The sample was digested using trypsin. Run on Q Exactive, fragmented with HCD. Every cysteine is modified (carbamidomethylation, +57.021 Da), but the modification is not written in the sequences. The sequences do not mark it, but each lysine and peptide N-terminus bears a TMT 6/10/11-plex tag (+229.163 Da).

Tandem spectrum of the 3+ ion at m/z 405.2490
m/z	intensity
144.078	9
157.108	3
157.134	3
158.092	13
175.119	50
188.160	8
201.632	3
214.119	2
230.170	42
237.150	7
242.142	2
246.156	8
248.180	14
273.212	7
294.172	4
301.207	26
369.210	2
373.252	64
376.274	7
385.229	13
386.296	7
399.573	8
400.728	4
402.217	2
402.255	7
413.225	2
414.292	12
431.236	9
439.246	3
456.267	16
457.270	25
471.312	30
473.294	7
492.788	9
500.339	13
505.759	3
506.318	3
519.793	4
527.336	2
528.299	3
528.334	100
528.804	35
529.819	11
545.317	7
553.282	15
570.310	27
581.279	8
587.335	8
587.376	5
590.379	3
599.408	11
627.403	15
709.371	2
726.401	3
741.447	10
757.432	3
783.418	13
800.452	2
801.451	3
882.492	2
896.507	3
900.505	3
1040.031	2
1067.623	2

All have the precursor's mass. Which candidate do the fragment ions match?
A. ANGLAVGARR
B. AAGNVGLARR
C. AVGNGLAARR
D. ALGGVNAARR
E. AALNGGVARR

D. Count of matched b and y ions: 5 for A, 5 for B, 9 for C, 16 for D and 5 for E.

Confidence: 0.99
Fragment ions:
  157.108 y1-H2O+
  158.092 y1-NH3+
  175.119 y1+
  201.632 y3++
  214.119 int(VN)
  230.170 cleaved tag
  237.150 y4++
  273.212 a1+
  294.172 y5++
  301.207 b1+
  385.229 y3-NH3+
  386.296 a2+
  399.573 p-NH3+++
  400.728 y8++
  402.255 y3+
  413.225 int(NAAR)
  414.292 b2+
  456.267 y4-NH3+
  457.270 y9++
  471.312 b3+
  473.294 y4+
  500.339 a4+
  528.334 b4+
  570.310 y5-NH3+
  587.335 y5+
  599.408 a5+
  627.403 b5+
  726.401 y7-NH3+
  741.447 b6+
  783.418 y8-NH3+
  800.452 y8+
  896.507 y9-NH3+